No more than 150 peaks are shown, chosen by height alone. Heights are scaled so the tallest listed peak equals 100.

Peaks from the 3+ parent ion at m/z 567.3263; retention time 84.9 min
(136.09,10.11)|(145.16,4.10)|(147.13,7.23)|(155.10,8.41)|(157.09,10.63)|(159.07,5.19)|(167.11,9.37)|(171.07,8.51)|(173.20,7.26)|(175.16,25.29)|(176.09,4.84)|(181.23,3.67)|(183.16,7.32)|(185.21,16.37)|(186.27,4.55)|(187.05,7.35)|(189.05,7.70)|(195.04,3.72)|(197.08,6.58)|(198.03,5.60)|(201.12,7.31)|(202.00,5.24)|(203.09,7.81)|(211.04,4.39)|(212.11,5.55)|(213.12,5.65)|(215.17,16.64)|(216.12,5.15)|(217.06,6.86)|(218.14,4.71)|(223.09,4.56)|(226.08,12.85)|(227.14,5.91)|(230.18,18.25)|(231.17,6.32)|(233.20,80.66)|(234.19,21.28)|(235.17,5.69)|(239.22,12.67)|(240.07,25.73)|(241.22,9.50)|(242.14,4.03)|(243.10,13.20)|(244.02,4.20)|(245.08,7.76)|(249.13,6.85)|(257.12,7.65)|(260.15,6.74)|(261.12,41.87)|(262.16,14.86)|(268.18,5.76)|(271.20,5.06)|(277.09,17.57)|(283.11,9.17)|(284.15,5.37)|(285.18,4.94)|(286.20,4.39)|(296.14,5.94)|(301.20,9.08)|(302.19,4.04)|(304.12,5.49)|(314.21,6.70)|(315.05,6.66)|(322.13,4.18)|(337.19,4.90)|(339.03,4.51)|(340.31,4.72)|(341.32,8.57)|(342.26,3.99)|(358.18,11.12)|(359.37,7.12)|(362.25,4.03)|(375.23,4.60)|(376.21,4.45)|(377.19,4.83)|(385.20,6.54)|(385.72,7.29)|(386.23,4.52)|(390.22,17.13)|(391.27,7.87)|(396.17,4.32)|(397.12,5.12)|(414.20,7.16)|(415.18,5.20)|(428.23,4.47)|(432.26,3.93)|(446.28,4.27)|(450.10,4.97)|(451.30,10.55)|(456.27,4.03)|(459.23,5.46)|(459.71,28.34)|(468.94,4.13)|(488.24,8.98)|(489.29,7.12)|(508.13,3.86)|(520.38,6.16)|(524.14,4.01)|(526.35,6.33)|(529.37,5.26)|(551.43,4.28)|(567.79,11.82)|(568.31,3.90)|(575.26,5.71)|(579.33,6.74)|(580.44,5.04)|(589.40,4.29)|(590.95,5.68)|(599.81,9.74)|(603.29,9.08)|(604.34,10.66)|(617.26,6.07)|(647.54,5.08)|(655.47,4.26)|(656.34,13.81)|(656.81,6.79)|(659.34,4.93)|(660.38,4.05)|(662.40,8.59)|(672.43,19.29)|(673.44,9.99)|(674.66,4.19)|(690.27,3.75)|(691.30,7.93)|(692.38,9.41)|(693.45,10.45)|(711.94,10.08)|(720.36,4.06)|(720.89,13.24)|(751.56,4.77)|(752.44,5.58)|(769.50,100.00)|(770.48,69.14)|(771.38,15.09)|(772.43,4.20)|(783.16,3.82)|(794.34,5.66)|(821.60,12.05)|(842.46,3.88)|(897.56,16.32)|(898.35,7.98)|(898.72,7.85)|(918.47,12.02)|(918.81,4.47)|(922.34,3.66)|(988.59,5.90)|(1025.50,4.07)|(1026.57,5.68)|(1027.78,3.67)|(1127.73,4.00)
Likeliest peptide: LFELATQKPPSSILR
Probability correct: 99%
Modifications: none | Mass error: -5.7 ppm | Matched intensity: 26% | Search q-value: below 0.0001 | Source protein: EF-hand domain-containing protein (AB1Y20_010388, A0AB34IRC2) | Protein positions: 78-92 | Taxon: Prymnesium parvum | Measured neutral mass: 1698.957 Da | Residues whose order the peaks leave open: L1-F2, A5-Q7, P10-S11, S12-L14
Ions assigned: 175.16 y1, 488.24 y4, 672.43 y6, 769.50 y7, 897.56 y8, 599.81 y11²⁺, 656.34 y12²⁺, 720.89 y13²⁺, 261.12 b2, 390.22 b3, 157.09 y1-H2O, 233.20 a2, 362.25 a3, 673.44 y6 13C

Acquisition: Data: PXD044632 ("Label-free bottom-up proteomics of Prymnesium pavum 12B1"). organism=Prymnesium parvum. Experimental condition: strain: 12B1; material: lyophilized cell pellet; extract: tryptic peptides (urea/SDS lysate). The proteins were cleaved with trypsin. Which instrument and fragmentation? Orbitrap Fusion and HCD. Fragment m/z values are accurate only to about 0.5.